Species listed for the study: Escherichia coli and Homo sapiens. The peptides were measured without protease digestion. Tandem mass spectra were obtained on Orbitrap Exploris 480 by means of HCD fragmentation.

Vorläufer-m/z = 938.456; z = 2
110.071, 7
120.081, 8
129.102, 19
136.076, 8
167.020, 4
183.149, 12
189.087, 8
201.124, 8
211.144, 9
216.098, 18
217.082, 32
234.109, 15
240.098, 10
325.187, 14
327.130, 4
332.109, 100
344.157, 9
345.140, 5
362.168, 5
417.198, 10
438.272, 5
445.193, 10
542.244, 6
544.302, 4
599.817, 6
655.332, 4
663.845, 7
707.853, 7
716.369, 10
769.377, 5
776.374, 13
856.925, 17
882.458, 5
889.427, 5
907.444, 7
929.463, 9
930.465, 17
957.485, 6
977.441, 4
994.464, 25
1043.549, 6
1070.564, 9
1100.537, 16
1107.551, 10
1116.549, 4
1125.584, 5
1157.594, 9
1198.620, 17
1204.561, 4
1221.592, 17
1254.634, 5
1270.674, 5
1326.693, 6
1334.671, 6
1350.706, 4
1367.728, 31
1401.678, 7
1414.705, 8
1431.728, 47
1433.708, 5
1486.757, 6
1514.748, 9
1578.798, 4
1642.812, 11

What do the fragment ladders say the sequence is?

With m/z 938.456 and charge 2+, the precursor has a neutral mass of 1874.897 Da.

y series | from C-terminus | start H2O + H+ (19.018):
y2 234.109: +215.091 = possibly N + T, or Q + S (order not shown)
y3 362.168: +128.059 = Q
y? 994.464: +632.296 = a gap (residues unknown)
y? 1107.551: +113.087 = L/I
y? 1221.592: +114.041 = N
y? 1334.671: +113.079 = L/I
y? 1431.728: +97.057 = P
Gap from the last y ion to MH+: 444.18 = a gap (residues unknown)

We read the b series from the N-terminus, starting from a proton (1.007):
b2 217.082: +216.075 = possibly C + L/I, or D + T, or E + S (order not shown)
b3 332.109: +115.027 = D
b4 445.193: +113.084 = L/I
b5 542.244: +97.051 = P
b6 655.332: +113.088 = L/I
b7 769.377: +114.045 = N
b8 882.458: +113.081 = L/I
b10 1125.584: +243.126 = possibly D + K, or R + S (order not shown)
b11 1254.634: +129.050 = E
b12 1401.678: +147.044 = M(+15.99)
b13 1514.748: +113.070 = L/I
b14 1642.812: +128.064 = Q
Final b -> MH+ less water: 215.08 = possibly N + T, or Q + S (order not shown)

So far the sequence reads <216.075>DLPLNL<243.126>EM[+15.9949]LQ<215.091>, with masses in place of the unread parts. Mass does not tell L from I, so L stands for either.

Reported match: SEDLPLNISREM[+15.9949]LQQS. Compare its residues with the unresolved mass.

216.075 = SE (calculated 216.075)
243.126 = SR (calculated 243.133)
215.091 = QS (calculated 215.091)
Its calculated mass is 1874.904 Da, and the precursor gives 1874.897.

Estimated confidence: secure
Assigned peaks:
183.149 → LP-CO internal
189.087 → a2
201.124 → IS internal
211.144 → LP internal
216.098 → y2-H2O
217.082 → b2
234.109 → y2
325.187 → PLN internal
332.109 → b3
344.157 → y3-H2O
345.140 → y3-NH3
362.168 → y3
417.198 → a4
438.272 → LPLN internal
445.193 → b4
542.244 → b5
655.332 → b6
707.853 → y12-NH3++
716.369 → y12++
769.377 → b7
882.458 → b8
889.427 → y7-H2O
929.463 → p-H2O++
930.465 → y8-CH4SO
977.441 → y8-NH3
994.464 → y8
1043.549 → y9-CH4SO
1107.551 → y9
1125.584 → b10
1157.594 → y10-CH4SO
1204.561 → y10-NH3
1221.592 → y10
1254.634 → b11
1270.674 → y11-CH4SO
1334.671 → y11
1367.728 → y12-CH4SO
1401.678 → b12
1414.705 → y12-NH3
1431.728 → y12
1486.757 → a13
1514.748 → b13
1642.812 → b14